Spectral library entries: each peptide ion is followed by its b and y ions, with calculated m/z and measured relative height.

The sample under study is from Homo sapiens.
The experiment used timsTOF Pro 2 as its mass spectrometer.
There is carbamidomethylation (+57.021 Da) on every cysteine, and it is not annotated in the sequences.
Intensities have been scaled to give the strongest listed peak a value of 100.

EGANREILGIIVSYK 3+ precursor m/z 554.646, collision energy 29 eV
310.176	81	y2
397.208	94	y3
496.277	100	y4
528.253	57	b5
609.361	52	y5
633.364	68	b12++
657.295	30	b6
766.943	35	y14++
770.379	61	b7
779.466	62	y7
883.463	32	b8
892.550	36	y8
940.485	48	b9

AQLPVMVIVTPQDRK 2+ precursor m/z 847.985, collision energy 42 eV
200.103	100	b2
303.214	58	y2
313.187	32	b3
509.308	12	b5
640.349	13	b6
643.352	46	y5
739.417	10	b7
744.400	21	y6
843.468	46	y7
956.552	26	y8
1052.617	10	b10
1055.621	42	y9
1186.661	33	y10
1382.782	25	y12

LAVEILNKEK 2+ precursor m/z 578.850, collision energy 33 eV
284.197	32	b3
404.250	15	y3
413.239	37	b4
518.293	43	y4
631.377	47	y5
744.461	48	y6
873.504	100	y7
972.572	59	y8

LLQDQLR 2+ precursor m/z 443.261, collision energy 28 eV
355.234	21	b3
416.262	41	y3
531.289	100	y4
659.347	64	y5
772.431	39	y6

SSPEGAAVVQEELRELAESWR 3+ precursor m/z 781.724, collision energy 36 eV
361.198	12	y2
401.167	20	b4
448.230	66	y3
529.225	33	b6
580.315	58	y9++
644.836	11	y10++
648.310	18	y5
699.331	20	b8
709.357	37	y11++
773.386	50	y12++
798.399	20	b9
822.921	51	y13++
872.455	100	y14++
907.973	23	y15++
943.492	19	y16++
972.003	53	y17++
1036.524	68	y18++
1085.027	19	b20++
1085.050	41	y19++

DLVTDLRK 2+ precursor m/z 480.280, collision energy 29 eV
229.118	16	b2
303.214	8	y2
328.187	4	b3
416.298	53	y3
429.234	18	b4
531.325	30	y4
632.373	100	y5
731.441	41	y6

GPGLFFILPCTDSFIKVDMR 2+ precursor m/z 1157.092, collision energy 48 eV
421.186	100	y3
472.255	49	b5
520.255	63	y4
619.324	53	b6
732.408	18	b7
845.492	39	b8
995.534	46	y8
1468.692	58	y12
1694.860	37	y14

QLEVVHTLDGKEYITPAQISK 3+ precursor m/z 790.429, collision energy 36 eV
234.145	13	y2
242.150	26	b2
347.229	49	y3
371.193	22	b3
470.261	47	b4
475.287	14	y4
518.277	52	b9++
643.377	54	y6
667.869	52	y12++
675.357	21	b12++
706.388	10	b6
725.383	50	y13++
744.425	60	y7
756.888	75	b13++
813.430	24	b14++
832.449	52	y15++
857.509	28	y8
863.954	55	b15++
900.978	39	y16++
920.520	21	b8
1000.047	56	y18++
1020.572	11	y9
1035.547	10	b9
1064.568	100	y19++
1112.086	24	b20++
1121.110	10	y20++
1149.615	10	y10
1334.731	10	y12
1449.758	58	y13

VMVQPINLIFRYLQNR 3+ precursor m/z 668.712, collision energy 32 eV
231.116	100	b2
530.305	32	y4
668.878	66	y10++
773.946	49	y12++
782.423	80	b7
837.976	92	y13++
887.510	72	y14++
953.030	57	y15++
996.537	14	y7